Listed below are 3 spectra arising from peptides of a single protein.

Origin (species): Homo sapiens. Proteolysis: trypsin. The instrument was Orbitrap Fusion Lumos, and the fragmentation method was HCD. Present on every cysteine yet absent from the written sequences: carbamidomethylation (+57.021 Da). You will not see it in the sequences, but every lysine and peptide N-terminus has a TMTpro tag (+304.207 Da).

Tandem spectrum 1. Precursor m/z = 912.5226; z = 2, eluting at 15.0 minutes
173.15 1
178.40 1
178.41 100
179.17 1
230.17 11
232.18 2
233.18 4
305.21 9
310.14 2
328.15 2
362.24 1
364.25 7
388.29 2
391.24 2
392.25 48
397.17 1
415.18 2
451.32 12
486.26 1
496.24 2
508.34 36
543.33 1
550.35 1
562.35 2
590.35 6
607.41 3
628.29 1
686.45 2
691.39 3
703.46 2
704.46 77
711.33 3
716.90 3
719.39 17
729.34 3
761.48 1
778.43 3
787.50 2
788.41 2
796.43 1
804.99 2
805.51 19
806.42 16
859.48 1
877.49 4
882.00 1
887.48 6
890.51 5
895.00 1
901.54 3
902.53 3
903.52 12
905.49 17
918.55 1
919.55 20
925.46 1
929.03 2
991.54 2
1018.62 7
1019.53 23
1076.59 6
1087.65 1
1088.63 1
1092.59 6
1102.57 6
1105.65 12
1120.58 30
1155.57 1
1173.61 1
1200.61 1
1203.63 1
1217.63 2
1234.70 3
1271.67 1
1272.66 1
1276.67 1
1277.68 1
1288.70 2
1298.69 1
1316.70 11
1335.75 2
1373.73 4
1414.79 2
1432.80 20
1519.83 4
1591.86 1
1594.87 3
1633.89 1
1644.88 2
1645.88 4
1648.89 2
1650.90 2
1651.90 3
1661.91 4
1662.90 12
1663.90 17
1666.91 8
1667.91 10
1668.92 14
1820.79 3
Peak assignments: 451.32 -> y(1), 508.34 -> y(2), 607.41 -> y(3), 704.46 -> y(4), 805.51 -> y(5), 919.55 -> y(6), 1018.62 -> y(7), 1105.65 -> y(8), 1234.70 -> y(9), 1335.75 -> y(10), 1432.80 -> y(11), 716.90 -> y(11)(2+), 392.25 -> b(1), 590.35 -> b(3), 719.39 -> b(4), 806.42 -> b(5), 905.49 -> b(6), 1019.53 -> b(7), 1120.58 -> b(8), 1217.63 -> b(9), 1316.70 -> b(10), 1373.73 -> b(11), 686.45 -> y(4)-H2O, 787.50 -> y(5)-H2O, 901.54 -> y(6)-H2O, 902.53 -> y(6)-NH3, 1087.65 -> y(8)-H2O, 1088.63 -> y(8)-NH3, 1414.79 -> y(11)-H2O, 788.41 -> b(5)-H2O, 887.48 -> b(6)-H2O, 1102.57 -> b(8)-H2O, 1200.61 -> b(9)-NH3, 1298.69 -> b(10)-H2O, 364.25 -> a(1), 562.35 -> a(3), 691.39 -> a(4), 778.43 -> a(5), 877.49 -> a(6), 991.54 -> a(7), 1092.59 -> a(8), 1288.70 -> a(10), 903.52 -> p-H2O(2+), 310.14 -> internal-PTE-H2O, 328.15 -> internal-PTE, 415.18 -> internal-PTES, 628.29 -> internal-PTESVN, 305.21 -> intact tag
Candidate: SPTESVNTPVGK (prob. 99%)

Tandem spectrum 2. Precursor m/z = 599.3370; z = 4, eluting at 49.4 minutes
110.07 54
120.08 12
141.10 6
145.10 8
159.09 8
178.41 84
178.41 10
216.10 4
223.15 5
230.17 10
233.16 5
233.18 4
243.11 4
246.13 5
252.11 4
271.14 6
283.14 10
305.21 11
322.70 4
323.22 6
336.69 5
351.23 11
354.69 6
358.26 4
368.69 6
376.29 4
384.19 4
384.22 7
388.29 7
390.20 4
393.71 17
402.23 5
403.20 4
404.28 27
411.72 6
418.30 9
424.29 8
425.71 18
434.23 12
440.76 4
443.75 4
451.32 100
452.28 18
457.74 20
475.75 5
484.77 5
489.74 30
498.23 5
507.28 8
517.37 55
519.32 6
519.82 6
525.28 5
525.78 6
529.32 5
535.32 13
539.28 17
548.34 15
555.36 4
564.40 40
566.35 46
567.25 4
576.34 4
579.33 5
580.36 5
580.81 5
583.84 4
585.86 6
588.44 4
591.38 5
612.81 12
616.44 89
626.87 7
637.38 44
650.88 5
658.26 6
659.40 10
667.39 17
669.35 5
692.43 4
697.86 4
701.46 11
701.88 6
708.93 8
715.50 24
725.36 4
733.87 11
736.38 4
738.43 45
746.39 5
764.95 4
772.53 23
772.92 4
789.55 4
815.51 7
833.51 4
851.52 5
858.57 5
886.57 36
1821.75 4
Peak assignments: 451.32 -> y(1), 564.40 -> y(2), 701.46 -> y(3), 351.23 -> y(3)(2+), 815.51 -> y(4), 529.32 -> y(6)(2+), 585.86 -> y(7)(2+), 659.40 -> y(8)(2+), 708.93 -> y(9)(2+), 452.28 -> b(1), 736.38 -> b(3), 368.69 -> b(3)(2+), 425.71 -> b(4)(2+), 489.74 -> b(5)(2+), 539.28 -> b(6)(2+), 612.81 -> b(7)(2+), 669.35 -> b(8)(2+), 733.87 -> b(9)(2+), 650.88 -> y(8)-NH3(2+), 535.32 -> b(2)-CH4SO, 725.36 -> b(9)-NH3(2+), 424.29 -> a(1), 390.20 -> internal-FIE, 110.07 -> imm(H), 120.08 -> imm(F), 305.21 -> intact tag
Candidate: FM(ox)HNQVFIELNHIK (prob. 99%)

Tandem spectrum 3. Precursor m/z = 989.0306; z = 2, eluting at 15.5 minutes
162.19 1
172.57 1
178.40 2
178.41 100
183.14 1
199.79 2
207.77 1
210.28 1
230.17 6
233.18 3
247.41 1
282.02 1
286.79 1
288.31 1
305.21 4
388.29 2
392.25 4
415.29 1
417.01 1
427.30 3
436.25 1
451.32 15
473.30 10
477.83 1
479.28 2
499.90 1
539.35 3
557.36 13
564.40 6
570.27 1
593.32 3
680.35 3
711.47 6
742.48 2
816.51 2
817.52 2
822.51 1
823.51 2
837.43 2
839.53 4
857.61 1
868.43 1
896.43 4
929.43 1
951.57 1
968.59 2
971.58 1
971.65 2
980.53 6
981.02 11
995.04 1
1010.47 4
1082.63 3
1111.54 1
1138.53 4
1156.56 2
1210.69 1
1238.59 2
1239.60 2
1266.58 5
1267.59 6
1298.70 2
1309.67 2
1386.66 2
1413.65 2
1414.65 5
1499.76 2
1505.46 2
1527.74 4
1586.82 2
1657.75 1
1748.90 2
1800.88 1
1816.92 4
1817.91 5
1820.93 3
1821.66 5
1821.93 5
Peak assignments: 451.32 -> y(1), 564.40 -> y(2), 711.47 -> y(3), 839.53 -> y(4), 392.25 -> b(1), 479.28 -> b(2), 593.32 -> b(3), 680.35 -> b(4), 896.43 -> b(6), 1010.47 -> b(7), 1138.53 -> b(8), 1266.58 -> b(9), 1413.65 -> b(10), 868.43 -> a(6), 1238.59 -> a(9), 305.21 -> intact tag, 1239.60 -> a(9) iso1, 1267.59 -> b(9) iso1
Candidate: SSNSSENQQFLK (prob. 99%)

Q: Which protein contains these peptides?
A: MAP kinase-activating death domain protein (MADD, Q8WXG6).